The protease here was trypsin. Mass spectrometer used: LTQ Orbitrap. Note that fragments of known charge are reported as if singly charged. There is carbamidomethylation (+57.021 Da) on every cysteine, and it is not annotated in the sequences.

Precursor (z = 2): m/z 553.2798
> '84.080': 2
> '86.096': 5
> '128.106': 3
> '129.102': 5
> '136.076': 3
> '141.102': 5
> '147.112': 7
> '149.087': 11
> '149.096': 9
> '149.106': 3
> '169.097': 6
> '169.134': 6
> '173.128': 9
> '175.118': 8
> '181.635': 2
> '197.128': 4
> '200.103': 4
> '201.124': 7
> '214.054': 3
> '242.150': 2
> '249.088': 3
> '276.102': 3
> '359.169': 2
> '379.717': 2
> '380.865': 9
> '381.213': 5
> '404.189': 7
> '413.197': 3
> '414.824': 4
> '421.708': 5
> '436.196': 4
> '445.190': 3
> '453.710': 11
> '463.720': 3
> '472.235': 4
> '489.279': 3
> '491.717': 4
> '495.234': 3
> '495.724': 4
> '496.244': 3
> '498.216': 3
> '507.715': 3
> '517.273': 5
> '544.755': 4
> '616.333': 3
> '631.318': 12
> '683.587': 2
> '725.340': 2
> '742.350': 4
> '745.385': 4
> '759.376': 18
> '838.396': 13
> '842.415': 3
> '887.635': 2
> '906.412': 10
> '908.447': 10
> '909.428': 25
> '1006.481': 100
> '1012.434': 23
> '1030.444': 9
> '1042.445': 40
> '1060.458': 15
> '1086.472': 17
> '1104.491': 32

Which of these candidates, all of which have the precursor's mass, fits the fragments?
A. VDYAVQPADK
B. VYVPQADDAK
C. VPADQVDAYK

Option C. b and y ions that find a matching peak: 2 for A, 2 for B and 8 for C.

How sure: very strong, 99%
Ions assigned: K-NH3 immonium = 84.080, y1-H2O+ = 129.102, Y immonium = 136.076, y1+ = 147.112, a2+ = 169.134, b2+ = 197.128, y3+ = 381.213, y9-NH3++ = 495.234, y4+ = 496.244, b7+ = 725.340, y7+ = 838.396, y8+ = 909.428, y9+ = 1006.481